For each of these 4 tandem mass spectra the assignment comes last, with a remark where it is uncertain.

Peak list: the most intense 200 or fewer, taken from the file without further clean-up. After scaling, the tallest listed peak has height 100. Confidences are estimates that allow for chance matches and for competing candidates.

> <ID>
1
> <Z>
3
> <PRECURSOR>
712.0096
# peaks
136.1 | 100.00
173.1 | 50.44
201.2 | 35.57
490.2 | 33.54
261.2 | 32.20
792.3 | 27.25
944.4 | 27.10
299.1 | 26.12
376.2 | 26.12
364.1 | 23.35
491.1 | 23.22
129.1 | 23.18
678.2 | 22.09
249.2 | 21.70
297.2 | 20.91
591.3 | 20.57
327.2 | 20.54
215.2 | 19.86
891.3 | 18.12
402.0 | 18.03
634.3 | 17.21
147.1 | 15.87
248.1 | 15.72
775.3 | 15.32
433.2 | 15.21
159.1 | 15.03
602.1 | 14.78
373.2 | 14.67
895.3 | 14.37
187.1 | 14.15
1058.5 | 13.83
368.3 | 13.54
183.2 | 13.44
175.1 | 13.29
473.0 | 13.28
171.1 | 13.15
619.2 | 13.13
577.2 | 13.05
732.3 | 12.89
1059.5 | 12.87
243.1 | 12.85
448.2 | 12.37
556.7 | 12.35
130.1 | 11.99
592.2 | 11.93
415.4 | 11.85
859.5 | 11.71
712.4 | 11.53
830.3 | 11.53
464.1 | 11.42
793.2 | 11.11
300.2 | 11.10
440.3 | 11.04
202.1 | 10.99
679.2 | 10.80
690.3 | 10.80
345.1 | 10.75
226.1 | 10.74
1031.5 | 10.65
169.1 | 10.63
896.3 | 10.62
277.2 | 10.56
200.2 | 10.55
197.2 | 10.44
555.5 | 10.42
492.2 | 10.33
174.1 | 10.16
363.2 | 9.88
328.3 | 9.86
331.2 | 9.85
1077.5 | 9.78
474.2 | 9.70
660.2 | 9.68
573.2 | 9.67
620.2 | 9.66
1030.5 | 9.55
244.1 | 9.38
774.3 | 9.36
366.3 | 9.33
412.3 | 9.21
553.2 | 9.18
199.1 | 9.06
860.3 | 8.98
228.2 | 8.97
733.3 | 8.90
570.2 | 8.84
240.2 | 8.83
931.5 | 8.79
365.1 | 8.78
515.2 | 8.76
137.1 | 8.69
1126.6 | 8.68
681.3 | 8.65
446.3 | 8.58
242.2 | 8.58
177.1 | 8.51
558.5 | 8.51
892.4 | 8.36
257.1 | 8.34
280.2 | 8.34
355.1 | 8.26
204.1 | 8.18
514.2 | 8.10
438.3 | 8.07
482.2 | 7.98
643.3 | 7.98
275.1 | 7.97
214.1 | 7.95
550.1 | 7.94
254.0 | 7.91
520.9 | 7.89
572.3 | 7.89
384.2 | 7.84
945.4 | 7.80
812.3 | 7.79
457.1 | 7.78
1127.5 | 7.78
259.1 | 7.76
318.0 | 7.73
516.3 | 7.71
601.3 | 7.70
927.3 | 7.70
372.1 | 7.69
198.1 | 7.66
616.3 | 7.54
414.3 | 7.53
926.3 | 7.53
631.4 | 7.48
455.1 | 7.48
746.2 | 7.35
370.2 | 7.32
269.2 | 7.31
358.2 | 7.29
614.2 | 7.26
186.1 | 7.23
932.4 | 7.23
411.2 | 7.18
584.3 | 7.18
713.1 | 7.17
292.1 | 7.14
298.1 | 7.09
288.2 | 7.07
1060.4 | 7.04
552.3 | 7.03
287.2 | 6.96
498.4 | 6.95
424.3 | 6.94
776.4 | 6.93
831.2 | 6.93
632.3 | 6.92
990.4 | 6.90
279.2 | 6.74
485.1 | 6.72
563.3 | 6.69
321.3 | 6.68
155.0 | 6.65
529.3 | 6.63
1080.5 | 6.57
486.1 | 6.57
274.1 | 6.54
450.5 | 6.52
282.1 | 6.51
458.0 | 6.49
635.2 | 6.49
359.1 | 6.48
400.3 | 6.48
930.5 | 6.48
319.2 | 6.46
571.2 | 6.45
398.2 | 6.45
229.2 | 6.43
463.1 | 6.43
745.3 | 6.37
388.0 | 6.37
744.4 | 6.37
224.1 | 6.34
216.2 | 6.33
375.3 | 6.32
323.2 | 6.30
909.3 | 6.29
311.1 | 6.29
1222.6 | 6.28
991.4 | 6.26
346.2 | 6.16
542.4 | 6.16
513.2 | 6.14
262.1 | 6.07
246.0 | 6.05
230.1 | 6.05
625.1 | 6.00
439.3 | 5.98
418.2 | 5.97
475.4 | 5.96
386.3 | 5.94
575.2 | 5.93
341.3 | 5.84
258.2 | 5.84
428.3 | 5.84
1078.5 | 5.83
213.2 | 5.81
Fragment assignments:
175.1 → y1
228.2 → a2
490.2 → y8^2
634.3 → y12^2 or b12^2
678.2 → b5-H2O or b13^2
859.5 → y16^2
Peptide call: RVC(cam)T(ph)VGISGGSISETFVQR via the M+1 peak
How sure: tentative
Alternatives: LSGDGM(ox)GPVNISVVNSTGGNGGK via the M+1 peak, doubtful
The evidence is split between these peptides.

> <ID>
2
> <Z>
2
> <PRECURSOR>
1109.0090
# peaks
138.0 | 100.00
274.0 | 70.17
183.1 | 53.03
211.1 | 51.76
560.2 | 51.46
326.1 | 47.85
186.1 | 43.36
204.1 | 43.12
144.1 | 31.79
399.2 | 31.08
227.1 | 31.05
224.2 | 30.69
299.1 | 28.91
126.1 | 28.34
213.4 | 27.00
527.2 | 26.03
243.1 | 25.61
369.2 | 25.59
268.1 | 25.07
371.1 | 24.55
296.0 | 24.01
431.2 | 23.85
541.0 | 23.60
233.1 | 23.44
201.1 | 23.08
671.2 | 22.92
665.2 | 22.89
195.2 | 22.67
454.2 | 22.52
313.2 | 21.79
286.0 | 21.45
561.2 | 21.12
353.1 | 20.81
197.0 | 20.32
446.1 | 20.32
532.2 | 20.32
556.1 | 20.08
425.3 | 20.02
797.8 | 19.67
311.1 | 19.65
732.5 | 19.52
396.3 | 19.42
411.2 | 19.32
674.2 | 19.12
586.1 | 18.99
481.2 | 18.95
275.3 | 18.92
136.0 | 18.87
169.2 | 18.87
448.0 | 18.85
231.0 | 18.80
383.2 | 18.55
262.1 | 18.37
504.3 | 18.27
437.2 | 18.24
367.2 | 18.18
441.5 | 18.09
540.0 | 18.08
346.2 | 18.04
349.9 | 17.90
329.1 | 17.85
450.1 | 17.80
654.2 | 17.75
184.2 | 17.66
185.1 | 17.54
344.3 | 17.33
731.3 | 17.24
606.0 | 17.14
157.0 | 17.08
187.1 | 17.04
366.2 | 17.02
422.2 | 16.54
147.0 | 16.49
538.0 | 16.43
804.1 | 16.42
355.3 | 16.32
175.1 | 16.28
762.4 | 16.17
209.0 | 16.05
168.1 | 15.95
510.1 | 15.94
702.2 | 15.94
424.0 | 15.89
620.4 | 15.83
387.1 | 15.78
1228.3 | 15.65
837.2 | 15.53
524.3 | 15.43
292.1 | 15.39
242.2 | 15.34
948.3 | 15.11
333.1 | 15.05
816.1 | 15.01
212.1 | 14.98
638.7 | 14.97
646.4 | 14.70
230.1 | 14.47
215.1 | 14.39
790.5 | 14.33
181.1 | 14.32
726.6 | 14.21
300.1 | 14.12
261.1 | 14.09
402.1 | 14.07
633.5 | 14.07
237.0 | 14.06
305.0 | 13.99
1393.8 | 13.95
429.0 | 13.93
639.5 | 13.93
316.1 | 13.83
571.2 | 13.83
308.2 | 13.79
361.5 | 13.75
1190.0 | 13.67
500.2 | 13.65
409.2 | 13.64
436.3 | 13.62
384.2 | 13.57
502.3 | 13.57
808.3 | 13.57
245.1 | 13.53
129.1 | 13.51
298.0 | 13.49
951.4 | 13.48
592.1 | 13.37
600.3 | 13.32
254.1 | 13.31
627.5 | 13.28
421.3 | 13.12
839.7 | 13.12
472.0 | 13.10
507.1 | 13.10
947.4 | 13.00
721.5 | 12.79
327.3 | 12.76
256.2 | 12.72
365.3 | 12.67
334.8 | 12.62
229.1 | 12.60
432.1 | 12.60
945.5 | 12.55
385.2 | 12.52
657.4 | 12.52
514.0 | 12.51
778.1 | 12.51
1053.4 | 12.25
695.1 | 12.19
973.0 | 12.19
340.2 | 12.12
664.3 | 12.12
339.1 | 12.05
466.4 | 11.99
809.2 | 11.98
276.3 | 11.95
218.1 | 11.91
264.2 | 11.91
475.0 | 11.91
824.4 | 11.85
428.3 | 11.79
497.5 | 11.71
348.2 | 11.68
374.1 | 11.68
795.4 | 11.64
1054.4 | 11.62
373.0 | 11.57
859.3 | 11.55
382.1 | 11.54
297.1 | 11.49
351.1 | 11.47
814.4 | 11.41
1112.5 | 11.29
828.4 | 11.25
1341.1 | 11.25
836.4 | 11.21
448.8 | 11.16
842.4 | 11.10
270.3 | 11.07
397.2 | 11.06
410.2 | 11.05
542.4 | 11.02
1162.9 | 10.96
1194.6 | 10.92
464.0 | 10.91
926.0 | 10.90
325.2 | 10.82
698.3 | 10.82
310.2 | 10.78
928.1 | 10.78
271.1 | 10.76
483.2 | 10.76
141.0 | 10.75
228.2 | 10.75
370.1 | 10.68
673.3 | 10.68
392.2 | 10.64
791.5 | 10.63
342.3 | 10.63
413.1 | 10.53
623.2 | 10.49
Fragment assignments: none
Peptide call: no confident match

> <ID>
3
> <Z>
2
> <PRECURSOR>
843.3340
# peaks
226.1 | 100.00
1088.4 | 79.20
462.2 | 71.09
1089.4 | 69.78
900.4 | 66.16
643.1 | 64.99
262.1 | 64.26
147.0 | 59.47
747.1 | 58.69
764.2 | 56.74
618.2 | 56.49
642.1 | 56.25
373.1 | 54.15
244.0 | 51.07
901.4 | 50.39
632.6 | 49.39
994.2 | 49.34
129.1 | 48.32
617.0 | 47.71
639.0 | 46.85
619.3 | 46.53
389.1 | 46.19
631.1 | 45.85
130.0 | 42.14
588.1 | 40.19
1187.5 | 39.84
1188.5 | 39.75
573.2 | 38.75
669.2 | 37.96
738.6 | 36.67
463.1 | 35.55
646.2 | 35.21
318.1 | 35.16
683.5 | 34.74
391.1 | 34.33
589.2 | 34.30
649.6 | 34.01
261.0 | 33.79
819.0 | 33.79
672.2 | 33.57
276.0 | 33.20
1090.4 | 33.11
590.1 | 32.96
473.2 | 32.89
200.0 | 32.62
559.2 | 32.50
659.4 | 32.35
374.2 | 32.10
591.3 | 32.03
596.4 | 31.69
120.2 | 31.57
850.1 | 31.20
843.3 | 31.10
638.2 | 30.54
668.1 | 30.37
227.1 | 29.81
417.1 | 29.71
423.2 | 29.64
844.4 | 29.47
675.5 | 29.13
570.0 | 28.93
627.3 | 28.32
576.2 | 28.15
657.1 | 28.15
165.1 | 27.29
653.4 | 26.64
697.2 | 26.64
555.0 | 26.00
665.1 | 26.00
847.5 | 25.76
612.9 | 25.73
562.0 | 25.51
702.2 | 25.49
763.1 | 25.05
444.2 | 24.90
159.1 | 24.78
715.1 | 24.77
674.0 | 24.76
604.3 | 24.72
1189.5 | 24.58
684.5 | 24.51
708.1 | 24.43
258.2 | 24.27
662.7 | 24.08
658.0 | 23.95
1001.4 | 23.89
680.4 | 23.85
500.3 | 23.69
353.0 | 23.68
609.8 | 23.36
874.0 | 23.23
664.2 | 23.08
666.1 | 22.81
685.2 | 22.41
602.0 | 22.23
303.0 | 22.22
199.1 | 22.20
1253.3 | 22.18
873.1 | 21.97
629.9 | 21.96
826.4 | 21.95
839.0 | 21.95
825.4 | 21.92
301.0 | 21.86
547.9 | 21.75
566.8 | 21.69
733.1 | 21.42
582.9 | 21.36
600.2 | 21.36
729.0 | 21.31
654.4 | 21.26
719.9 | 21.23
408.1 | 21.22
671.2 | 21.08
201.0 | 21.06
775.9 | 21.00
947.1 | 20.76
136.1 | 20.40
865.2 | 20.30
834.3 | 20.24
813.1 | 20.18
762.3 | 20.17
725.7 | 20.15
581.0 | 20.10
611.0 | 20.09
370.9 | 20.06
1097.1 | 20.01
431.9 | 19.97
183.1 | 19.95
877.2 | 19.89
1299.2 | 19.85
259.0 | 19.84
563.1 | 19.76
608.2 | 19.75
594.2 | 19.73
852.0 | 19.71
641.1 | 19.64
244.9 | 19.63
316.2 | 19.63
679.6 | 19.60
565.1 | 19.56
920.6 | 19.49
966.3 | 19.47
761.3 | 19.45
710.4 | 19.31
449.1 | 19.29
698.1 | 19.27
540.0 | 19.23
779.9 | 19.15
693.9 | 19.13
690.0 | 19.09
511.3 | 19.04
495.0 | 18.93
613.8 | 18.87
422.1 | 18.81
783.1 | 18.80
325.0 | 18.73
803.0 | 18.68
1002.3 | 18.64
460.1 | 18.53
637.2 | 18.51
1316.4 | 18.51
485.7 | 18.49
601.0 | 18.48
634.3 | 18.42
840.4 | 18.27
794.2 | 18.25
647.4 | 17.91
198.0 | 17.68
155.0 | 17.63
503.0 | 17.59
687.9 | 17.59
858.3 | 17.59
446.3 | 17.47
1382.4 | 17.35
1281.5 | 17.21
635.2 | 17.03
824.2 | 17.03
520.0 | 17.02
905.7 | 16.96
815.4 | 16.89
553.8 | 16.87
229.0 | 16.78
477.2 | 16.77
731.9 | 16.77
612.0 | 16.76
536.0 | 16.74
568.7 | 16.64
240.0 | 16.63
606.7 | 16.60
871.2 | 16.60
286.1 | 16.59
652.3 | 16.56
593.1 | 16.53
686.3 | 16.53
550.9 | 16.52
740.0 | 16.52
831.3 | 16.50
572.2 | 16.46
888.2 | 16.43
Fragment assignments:
129.1 → y1-H2O
147.0 → y1
159.1 → imm W
229.0 → b2
276.0 → y2
325.0 → b3-H2O
391.1 → y3
462.2 → y4
618.2 → y5
672.2 → y12^2
834.3 → parent-H2O^2
1089.4 → y10
1090.4 → y10 iso1
Peptide call: NNNSS(ph)NWGGGRADEK
How sure: tentative
Alternatives: NNNS(ph)SNWGGGRADEK, tentative
The fragments leave the site open.
Organism: Mus musculus

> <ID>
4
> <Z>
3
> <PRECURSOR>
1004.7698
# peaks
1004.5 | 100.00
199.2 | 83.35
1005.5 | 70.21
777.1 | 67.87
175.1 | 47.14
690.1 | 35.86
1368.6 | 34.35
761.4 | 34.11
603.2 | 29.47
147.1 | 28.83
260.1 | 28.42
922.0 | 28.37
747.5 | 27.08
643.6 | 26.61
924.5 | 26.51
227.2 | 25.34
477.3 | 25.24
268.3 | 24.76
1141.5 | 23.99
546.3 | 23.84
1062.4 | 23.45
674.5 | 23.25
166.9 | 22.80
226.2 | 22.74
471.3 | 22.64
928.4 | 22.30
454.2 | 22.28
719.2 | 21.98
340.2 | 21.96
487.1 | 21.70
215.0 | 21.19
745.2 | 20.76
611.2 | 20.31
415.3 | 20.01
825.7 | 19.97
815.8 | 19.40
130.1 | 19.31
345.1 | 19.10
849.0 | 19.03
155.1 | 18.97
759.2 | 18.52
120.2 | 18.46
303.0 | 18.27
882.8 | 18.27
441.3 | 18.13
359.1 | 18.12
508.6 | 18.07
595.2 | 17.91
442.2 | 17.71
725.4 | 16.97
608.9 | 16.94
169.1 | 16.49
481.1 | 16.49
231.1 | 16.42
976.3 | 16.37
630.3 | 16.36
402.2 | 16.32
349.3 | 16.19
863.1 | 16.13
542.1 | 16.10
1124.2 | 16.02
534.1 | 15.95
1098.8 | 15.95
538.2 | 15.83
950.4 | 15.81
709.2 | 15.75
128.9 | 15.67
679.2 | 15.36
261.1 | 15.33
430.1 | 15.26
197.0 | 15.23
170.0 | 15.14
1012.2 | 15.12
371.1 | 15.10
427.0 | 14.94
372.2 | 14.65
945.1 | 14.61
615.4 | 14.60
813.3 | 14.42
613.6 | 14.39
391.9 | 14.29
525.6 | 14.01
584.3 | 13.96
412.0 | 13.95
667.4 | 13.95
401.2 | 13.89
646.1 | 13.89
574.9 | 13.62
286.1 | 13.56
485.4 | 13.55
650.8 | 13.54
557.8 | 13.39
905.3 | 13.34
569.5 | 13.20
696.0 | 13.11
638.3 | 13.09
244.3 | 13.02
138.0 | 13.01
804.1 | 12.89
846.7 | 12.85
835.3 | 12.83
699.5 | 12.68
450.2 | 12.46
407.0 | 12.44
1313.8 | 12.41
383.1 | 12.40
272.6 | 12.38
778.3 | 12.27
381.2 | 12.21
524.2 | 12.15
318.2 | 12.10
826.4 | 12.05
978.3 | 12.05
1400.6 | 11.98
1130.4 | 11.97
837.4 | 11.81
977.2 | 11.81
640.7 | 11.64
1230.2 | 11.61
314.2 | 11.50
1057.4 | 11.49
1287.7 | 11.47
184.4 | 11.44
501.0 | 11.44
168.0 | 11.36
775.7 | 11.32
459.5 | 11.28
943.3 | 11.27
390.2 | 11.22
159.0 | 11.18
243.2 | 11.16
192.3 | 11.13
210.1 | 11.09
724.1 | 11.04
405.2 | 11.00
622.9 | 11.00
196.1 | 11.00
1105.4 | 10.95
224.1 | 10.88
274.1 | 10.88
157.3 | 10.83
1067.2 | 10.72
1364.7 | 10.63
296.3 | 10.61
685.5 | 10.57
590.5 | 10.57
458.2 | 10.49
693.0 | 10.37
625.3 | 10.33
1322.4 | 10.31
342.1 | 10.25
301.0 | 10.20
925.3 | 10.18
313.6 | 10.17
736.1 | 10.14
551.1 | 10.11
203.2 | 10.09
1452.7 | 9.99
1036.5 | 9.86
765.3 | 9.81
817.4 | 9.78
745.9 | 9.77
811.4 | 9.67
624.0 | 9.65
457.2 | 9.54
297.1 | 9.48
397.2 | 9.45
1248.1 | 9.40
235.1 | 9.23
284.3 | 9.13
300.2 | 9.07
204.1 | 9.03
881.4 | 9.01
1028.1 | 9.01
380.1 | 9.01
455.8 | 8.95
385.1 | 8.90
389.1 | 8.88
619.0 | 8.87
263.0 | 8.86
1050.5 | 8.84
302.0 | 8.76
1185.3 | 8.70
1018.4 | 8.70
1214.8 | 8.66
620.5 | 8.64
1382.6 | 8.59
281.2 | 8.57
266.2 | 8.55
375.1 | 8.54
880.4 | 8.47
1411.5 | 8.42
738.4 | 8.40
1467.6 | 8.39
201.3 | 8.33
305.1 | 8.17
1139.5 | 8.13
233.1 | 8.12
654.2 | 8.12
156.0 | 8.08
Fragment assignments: none
Peptide call: unknown

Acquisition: The sample was prepared from Mus musculus. Which instrument? Orbitrap Fusion Lumos. Fragments were measured at unit resolution, so match them within 0.5 m/z.